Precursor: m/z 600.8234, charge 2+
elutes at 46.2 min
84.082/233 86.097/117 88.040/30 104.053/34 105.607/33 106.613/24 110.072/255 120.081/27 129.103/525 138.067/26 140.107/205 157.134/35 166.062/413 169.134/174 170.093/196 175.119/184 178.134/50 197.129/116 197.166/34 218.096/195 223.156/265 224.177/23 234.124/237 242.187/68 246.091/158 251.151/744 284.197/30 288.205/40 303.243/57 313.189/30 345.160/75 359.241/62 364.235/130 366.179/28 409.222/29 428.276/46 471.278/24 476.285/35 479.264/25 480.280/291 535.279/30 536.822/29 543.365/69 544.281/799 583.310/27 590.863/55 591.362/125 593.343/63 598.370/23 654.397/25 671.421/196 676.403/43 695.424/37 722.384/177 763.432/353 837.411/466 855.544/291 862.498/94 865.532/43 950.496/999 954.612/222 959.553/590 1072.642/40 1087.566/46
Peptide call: IHLDEK(prop)SFR - 90%
Mods: propionylation on K6
Elemental formula: C54H85N15O16
Bonds covered: 7 of 8
From protein: Transaldolase (TALDO1, P37837)
Position in protein: 287-295
Protein's organism: Homo sapiens
Precursor neutral mass: 1199.632 Da
Peak identities: 175.119 [y1], 409.222 [y3], 593.343 [y4], 722.384 [y5], 837.411 [y6], 950.496 [y7], 544.281 [y8++], 251.151 [b2], 364.235 [b3], 479.264 [b4], 535.279 [y8-H2O++], 223.156 [a2], 366.179 [HLD internal], 86.097 [immonium L/I], 88.040 [immonium D], 110.072 [immonium H], 120.081 [immonium F]

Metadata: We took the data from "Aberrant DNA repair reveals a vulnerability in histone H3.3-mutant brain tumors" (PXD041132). Species sampled: Homo sapiens. The sample: strain: U2OS; material: cells (histone gel bands from total extract). Proteolysis was carried out with trypsin. The instrument in this experiment was Q Exactive HF; ions were fragmented by HCD.